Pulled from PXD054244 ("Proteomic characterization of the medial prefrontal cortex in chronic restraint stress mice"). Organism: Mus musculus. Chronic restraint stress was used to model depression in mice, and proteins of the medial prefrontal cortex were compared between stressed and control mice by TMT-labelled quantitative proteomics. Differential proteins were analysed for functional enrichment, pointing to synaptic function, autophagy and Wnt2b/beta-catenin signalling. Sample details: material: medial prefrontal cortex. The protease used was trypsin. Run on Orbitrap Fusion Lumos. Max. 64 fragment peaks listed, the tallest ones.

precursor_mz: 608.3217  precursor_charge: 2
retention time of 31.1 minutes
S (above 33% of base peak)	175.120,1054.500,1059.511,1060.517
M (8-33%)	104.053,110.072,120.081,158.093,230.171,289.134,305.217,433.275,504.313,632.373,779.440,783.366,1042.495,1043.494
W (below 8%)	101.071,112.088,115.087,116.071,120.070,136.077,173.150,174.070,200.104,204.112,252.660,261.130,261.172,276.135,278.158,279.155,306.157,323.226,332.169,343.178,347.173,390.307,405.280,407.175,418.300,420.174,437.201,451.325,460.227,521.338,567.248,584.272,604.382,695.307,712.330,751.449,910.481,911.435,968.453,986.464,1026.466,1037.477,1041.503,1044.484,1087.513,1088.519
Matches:
- (tmtpro)-QAQFMMR: high
Molecular formula: C46[13C]7H87N13[15N]2O13S2
Calculated monoisotopic mass: 1214.6225 Da
Share of listed intensity explained: 39%
Bond coverage: 6 of 6
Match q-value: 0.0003
Protein's organism: Mus musculus
Observed mass: 1214.629 Da
Residues the ladder does not order: none
Matched peaks: 101.071 imm(Q) | 104.053 imm(M) | 112.088 imm(R-NH3) | 120.081 imm(F) | 158.093 y1-NH3 | 175.120 y1 | 289.134 y2-NH3 | 305.217 cleaved tag | 306.157 y2 | 347.173 AQF internal | 405.280 a1 | 407.175 QFM internal | 420.174 y3-NH3 | 433.275 b1 | 437.201 y3 | 504.313 b2 | 567.248 y4-NH3 | 584.272 y4 | 604.382 a3 | 632.373 b3 | 695.307 y5-NH3 | 712.330 y5 | 751.449 a4 | 779.440 b4 | 783.366 y6 | 910.481 b5